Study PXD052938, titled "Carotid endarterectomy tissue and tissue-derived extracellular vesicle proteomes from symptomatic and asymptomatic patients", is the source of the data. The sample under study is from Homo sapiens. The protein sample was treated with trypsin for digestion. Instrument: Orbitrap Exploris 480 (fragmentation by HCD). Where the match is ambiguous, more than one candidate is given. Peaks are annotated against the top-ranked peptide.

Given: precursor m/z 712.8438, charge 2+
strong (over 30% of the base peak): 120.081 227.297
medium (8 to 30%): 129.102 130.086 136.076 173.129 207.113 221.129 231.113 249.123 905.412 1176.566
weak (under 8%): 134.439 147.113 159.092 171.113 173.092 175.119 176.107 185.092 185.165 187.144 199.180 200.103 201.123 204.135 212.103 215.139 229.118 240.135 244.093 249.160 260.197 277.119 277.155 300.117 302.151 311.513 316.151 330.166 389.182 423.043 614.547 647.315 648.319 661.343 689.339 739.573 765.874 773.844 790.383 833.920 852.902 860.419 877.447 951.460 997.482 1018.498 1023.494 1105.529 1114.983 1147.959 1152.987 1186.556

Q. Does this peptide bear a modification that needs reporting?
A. The answer is no.

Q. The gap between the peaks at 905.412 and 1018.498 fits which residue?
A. Taking the difference yields 113.086, in agreement with leucine or isoleucine (L/I), residue mass 113.084.

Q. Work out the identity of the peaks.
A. 120.081 = imm F, 1176.566 = y11, 249.123 = b2, 231.113 = b2-H2O, 905.412 = y8, 221.129 = a2, 661.343 = y6, 302.151 = b3-H2O, 1105.529 = y10, 1018.498 = y9, 175.119 = y1, 790.383 = y7, 159.092 = imm W, 389.182 = b4-H2O, 200.103 = int. AGA, 316.151 = int. SLD

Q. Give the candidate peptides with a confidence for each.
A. FTASLDEWTAGAR
Confidence: 99%
Close rivals: none

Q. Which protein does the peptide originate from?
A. Integrin alpha-10 (ITGA10, O75578), residues 700 to 712.

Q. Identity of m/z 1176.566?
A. The ion y11 gives the peak at m/z 1176.566; it corresponds to the last 11 residues (ASLDEWTAGAR), charge 1+.